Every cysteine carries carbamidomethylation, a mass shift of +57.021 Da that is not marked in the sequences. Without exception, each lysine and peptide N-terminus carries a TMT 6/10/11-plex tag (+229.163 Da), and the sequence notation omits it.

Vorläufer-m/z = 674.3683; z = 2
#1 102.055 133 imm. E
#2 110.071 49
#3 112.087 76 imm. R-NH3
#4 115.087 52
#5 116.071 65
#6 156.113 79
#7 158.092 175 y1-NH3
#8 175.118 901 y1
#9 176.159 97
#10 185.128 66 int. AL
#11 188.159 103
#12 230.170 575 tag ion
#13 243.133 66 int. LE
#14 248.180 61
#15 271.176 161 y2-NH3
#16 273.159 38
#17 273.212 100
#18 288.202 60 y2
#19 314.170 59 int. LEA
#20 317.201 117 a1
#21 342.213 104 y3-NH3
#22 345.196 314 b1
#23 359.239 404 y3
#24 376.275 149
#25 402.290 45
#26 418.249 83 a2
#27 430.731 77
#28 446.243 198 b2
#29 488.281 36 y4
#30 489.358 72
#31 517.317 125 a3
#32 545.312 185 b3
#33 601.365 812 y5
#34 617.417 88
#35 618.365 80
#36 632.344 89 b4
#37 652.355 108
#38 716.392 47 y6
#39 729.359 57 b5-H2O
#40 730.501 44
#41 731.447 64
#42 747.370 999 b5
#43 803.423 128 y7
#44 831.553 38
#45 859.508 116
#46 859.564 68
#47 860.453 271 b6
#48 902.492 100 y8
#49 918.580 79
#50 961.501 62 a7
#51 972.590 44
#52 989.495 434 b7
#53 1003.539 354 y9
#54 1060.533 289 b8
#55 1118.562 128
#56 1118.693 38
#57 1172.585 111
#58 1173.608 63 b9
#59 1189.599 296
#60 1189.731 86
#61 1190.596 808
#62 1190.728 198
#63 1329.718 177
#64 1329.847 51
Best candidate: DTVSDLEALR, probability 99%
Mods: only the fixed ones
Formula: C54[13C]4H99N14[15N]O21
Calculated mass: 1346.7244 Da
Mass error: -1.8 ppm
Cleavages seen: 9 of 9
Measured neutral mass: 1346.722 Da
Residues the ladder does not order: none

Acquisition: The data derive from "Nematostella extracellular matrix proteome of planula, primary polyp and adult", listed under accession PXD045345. Biological source: Nematostella vectensis. Experimental condition: material: decellularized mesoglea (extracellular matrix). Digestion: trypsin. Measurements were performed with Q Exactive as the instrument.